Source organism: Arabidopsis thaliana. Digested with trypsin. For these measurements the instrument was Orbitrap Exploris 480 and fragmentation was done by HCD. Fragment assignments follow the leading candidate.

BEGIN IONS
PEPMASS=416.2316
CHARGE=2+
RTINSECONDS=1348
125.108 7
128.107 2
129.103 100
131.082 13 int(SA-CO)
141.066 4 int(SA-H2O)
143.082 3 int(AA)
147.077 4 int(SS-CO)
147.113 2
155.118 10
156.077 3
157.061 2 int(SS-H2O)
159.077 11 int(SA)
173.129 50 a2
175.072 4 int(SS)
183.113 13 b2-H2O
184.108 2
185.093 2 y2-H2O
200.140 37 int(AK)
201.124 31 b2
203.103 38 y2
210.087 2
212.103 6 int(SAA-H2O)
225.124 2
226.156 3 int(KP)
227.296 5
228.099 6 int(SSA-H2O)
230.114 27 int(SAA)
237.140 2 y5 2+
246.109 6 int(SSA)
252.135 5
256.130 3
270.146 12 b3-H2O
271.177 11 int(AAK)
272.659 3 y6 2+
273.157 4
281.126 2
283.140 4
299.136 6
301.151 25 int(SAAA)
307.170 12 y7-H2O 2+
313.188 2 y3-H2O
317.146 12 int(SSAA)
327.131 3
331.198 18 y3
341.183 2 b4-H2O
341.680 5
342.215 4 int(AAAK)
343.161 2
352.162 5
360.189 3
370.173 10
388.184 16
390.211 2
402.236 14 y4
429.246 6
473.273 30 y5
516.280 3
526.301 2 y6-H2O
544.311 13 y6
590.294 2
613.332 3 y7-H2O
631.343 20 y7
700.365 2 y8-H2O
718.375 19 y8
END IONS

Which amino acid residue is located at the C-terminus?
S, serine.

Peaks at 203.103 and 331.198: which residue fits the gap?
The difference is 128.095, which corresponds to lysine (K), residue mass 128.095.

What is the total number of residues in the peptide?
It has 9 residues.

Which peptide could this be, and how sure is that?
* LSSAAAKPS	high, 99%

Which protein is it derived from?
Small ribosomal subunit protein eS6z (RPS6A, O48549), residues 239 to 247; it is shared, with other genes numbering 2.

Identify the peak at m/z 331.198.
The peak at m/z 331.198 is assigned to y3, which represents the last 3 residues (KPS), charge 1+.